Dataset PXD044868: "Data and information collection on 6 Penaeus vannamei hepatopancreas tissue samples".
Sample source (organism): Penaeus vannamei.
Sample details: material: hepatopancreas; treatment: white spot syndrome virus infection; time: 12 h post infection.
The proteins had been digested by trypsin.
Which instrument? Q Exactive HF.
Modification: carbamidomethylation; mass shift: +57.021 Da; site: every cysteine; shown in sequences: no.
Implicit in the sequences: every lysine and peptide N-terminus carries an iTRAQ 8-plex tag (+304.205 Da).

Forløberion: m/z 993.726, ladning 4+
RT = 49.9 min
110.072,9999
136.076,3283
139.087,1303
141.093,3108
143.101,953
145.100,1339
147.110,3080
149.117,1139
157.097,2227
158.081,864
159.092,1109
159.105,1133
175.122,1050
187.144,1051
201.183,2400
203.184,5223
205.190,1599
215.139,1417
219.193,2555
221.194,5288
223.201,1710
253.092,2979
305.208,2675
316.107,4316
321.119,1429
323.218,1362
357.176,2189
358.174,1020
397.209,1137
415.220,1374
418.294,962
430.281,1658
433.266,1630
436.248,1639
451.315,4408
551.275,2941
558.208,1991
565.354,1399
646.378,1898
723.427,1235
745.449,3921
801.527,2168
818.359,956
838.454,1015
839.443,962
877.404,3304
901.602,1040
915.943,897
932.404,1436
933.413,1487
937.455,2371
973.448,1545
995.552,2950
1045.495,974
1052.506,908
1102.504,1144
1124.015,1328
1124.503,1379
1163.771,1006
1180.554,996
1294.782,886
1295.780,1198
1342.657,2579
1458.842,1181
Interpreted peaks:
m/z 316.107: y2
m/z 558.208: y4
m/z 818.359: y6
m/z 932.404: y7
m/z 1045.495: y8
m/z 1342.657: y11
m/z 436.248: b1
m/z 551.275: b2
m/z 937.455: b6
m/z 915.943: b11 2+
m/z 973.448: b12 2+
m/z 877.404: b18 3+
m/z 1124.015: b15-H2O 2+
m/z 1124.503: b15-NH3 2+
m/z 1180.554: b16-H2O 2+
m/z 110.072: imm(H)
m/z 933.413: y7 isotope
Likeliest peptide: MDTLGDGKECDDMTSIHDPSLINFINQHC
Match probability: 90%
Mods: only the fixed ones; Theoretical neutral mass: 3970.8419 Da; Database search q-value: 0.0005; Species: Penaeus vannamei; Termini: one end was not made by the enzyme; Residues the ladder does not order: T3-D6, G7-D11, M13-D18, P19-L21, F24-I25, N26-Q27, H28-C29